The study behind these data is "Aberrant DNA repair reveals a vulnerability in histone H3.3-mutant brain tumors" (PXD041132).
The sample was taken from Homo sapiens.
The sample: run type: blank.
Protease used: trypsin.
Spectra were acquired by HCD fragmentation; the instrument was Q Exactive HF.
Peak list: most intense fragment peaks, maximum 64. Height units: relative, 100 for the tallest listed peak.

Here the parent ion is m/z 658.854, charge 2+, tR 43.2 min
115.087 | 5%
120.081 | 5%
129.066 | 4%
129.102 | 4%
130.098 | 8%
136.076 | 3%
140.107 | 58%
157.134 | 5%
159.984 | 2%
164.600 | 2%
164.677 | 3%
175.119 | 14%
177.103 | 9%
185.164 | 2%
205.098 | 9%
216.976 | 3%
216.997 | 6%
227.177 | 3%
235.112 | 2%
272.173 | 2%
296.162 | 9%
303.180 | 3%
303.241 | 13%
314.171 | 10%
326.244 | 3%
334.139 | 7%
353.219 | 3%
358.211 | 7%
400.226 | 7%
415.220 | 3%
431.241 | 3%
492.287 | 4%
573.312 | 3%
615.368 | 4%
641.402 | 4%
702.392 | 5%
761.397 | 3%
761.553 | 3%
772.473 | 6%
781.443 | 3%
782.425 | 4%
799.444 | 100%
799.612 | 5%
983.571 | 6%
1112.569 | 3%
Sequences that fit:
1. GFEK[Propionyl]PSAIQQR, strong
Mods: propionylation on K4; Theoretical neutral mass: 1315.6884 Da; Intensity explained: 53%; Bond coverage: 7 of 10
Peak labels: y7 at 799.444; y1 at 175.119; internal EK[Propionyl] at 314.171; a2 at 177.103; internal EK[Propionyl]-H2O at 296.162; b2 at 205.098; y7++ at 400.226; b3 at 334.139; y8 at 983.571; y6 at 702.392; immonium F at 120.081; y8++ at 492.287; y7-NH3 at 782.425; y7-H2O at 781.443; y3 at 431.241; y2 at 303.180